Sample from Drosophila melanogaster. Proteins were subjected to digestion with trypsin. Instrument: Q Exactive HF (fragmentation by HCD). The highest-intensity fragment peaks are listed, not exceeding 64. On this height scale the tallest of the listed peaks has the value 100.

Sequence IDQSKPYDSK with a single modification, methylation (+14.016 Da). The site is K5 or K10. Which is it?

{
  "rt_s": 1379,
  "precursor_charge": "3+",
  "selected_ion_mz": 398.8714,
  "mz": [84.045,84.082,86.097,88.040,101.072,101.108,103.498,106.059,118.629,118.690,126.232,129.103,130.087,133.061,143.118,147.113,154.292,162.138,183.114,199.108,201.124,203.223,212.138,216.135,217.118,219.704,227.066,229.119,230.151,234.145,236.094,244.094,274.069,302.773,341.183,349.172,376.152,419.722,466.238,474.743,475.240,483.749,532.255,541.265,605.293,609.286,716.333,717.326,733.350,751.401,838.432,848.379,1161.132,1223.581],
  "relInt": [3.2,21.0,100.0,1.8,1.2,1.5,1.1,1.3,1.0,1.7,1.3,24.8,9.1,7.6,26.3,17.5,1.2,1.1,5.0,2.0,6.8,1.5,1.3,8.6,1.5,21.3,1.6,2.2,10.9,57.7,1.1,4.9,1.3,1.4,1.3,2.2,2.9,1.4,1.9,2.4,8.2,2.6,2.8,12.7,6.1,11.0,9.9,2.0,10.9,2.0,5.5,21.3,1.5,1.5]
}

The position is K5, as in IDQSK[Methyl]PYDSK. On the basis of y1+ at 147.113, y2+ at 234.145 and y5+ at 609.286, the site that fits is K5, not K10.

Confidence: 0.85
What each peak is: 84.045 is imm(Q-NH3), 84.082 is imm(K-NH3), 86.097 is imm(L/I), 88.040 is imm(D), 101.072 is imm(Q), 101.108 is imm(K), 129.103 is y1-H2O+, 130.087 is y1-NH3+, 147.113 is y1+, 201.124 is a2+, 212.138 is internal SK[Methyl]-H2O, 216.135 is y2-H2O+, 217.118 is y2-NH3+, 229.119 is b2+, 230.151 is internal SK[Methyl], 234.145 is y2+, 244.094 is internal DQ, 349.172 is y3+, 376.152 is internal PYD, 419.722 is y7++, 474.743 is y8-H2O++, 475.240 is y8-NH3++, 483.749 is y8++, 532.255 is y9-H2O++, 541.265 is y9++, 609.286 is y5+, 751.401 is y6+, 838.432 is y7+